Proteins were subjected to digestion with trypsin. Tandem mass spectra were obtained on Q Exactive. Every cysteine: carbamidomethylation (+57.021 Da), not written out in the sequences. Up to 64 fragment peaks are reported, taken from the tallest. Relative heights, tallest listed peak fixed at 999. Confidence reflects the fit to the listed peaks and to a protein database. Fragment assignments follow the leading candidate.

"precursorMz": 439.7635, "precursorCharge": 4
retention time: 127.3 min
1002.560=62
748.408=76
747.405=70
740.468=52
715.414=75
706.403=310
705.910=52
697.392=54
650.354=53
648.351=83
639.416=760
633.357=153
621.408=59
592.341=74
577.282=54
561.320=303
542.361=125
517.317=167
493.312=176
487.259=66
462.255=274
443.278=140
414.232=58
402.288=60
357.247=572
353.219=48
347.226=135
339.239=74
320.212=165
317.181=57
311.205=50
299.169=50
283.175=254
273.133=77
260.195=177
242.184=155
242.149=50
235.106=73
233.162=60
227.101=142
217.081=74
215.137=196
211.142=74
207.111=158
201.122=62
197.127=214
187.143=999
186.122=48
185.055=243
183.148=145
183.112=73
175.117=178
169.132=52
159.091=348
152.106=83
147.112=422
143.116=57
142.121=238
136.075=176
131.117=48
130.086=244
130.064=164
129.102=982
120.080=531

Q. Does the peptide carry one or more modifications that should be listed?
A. No modifications to list.

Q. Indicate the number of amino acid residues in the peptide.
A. Residue count: 16.

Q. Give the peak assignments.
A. y_1 (147.112), y_2 (260.195), y_3 (357.247), y_5 (542.361), y_6 (639.416), y_6²⁺ (320.212), y_7 (740.468), y_9 (1002.560), b_2 (215.137), y_1-H2O (129.102), y_1-NH3 (130.086), y_3-H2O (339.239), y_13-H2O²⁺ (705.910), y_13-NH3²⁺ (706.403), b_2-H2O (197.127), a_2 (187.143), internal-PL-CO (183.148), internal-GK (186.122), internal-PL (211.142), internal-IQ (242.149), internal-PGK (283.175), internal-IQG (299.169), internal-GLKD (414.232), internal-PGKPL (493.312), imm(F) (120.080)

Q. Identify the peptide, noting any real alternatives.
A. LTIQGLKDFTPGKPLK (secure, 99%)
Probable second peptide in the scan: LKVPEWVDTVK/3 at m/z 438.59, with b_2 (242.184), y_3 (347.226), y_4 (462.255), y_5 (561.320), y_6 (747.405)